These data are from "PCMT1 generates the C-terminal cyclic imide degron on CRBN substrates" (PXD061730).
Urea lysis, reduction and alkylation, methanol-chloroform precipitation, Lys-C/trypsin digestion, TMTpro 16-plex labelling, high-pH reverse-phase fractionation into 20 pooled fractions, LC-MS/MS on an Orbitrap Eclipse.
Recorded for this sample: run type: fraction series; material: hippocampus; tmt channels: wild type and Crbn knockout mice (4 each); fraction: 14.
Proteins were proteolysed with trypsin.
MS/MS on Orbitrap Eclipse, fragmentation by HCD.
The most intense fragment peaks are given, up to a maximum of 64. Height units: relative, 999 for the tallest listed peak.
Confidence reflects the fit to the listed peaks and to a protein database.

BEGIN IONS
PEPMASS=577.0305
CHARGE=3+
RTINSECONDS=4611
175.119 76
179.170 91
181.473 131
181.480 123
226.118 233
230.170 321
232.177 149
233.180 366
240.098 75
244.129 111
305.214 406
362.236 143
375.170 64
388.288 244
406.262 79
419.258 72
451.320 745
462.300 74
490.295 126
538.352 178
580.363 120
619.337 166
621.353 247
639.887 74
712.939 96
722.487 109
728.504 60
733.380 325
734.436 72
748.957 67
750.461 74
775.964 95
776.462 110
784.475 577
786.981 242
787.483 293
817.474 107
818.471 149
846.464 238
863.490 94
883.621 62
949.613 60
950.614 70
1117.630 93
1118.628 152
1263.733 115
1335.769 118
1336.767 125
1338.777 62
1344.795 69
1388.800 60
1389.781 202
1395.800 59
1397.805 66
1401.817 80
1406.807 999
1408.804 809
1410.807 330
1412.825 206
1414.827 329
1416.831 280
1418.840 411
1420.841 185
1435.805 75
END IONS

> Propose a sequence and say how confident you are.
[+304.2071]-GQENLK[+304.2071]K[+304.2071] (0.99)

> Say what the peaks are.
m/z 451.320: y1
m/z 883.621: y2
m/z 362.236: b1
m/z 490.295: b2
m/z 619.337: b3
m/z 733.380: b4
m/z 846.464: b5
m/z 639.887: b6^2
m/z 462.300: a2
m/z 818.471: a5
m/z 305.214: whole tag